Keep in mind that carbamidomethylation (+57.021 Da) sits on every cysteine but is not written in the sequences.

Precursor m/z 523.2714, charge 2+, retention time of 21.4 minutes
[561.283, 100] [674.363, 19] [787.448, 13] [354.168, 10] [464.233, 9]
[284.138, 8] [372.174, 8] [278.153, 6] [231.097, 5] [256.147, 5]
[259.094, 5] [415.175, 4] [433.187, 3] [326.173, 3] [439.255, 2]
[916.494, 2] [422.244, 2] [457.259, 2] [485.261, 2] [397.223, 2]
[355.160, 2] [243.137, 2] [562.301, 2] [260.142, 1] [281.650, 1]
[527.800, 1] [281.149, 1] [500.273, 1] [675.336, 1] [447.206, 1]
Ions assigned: 561.283 -> y4, 674.363 -> y5, 787.448 -> y6, 354.168 -> b3-H2O, 464.233 -> y3, 284.138 -> PW internal, 372.174 -> b3, 278.153 -> y2, 231.097 -> a2, 259.094 -> b2, 916.494 -> y7, 485.261 -> b4, 397.223 -> IPW internal, 260.142 -> y2-H2O, 281.149 -> y4++, 447.206 -> y3-NH3
Putative IDs: {"EELIPWMK": "uncertain", "EELLPWMK": "outside chance"}
The sequence fits with Ile and with Leu.
Neutral mass: 1044.528 Da

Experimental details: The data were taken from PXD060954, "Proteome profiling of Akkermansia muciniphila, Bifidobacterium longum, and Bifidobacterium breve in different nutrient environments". Source species: Akkermansia muciniphila ATCC BAA-835. Digest: trypsin. Run on timsTOF Pro.